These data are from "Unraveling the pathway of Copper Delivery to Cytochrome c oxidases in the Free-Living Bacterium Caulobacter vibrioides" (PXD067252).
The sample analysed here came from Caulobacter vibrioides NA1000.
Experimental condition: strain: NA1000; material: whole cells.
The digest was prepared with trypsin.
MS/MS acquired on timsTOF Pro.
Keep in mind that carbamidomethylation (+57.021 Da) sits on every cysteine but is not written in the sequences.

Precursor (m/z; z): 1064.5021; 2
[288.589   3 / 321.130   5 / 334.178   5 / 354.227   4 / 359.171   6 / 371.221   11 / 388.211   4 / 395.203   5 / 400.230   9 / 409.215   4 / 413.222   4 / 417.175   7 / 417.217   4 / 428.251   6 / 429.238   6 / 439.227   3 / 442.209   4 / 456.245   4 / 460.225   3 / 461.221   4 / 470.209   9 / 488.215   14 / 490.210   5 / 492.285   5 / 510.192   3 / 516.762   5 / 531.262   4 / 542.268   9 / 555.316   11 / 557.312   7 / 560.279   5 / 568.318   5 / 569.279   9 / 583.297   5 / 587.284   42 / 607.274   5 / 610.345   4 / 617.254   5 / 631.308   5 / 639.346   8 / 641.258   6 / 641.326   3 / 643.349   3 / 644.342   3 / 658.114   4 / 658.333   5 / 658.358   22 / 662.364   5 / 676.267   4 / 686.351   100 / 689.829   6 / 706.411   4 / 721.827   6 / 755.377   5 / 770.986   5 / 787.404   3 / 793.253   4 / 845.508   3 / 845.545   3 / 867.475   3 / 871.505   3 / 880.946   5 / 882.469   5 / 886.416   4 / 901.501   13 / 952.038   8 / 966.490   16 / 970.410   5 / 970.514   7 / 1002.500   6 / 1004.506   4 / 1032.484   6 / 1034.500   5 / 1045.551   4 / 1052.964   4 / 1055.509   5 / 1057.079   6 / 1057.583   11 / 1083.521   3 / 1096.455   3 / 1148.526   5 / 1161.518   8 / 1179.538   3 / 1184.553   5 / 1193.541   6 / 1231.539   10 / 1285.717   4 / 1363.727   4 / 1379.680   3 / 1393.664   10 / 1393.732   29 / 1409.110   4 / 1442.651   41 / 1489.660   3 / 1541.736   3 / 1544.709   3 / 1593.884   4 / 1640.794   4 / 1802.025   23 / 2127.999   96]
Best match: MGVAEVVPM(+15.99)DTDLDFTFPK [good]
Modifications: oxidation on M9; Calculated mass: 2126.9904 Da; Bonds covered: 8 of 18; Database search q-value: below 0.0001; Taxon: Caulobacter vibrioides; Stretches of unproven order: M1-A4, P8-D10, T11-D12, L13-D14, T16-K19
Annotation: b7+ (686.351), p+ (2127.999), b6+ (587.284), y12+ (1442.651), a7+ (658.358), b5+ (488.215), y9++ (542.268), b5-H2O+ (470.209), b6-H2O+ (569.279), y5+ (639.346), b4+ (359.171), y12-CH4SO++ (689.829), y12++ (721.827), p-H2O++ (1055.509), y4+ (492.285), y14+ (1640.794), b14+ (1489.660), y9+ (1083.521), y13+ (1541.736), y7+ (867.475)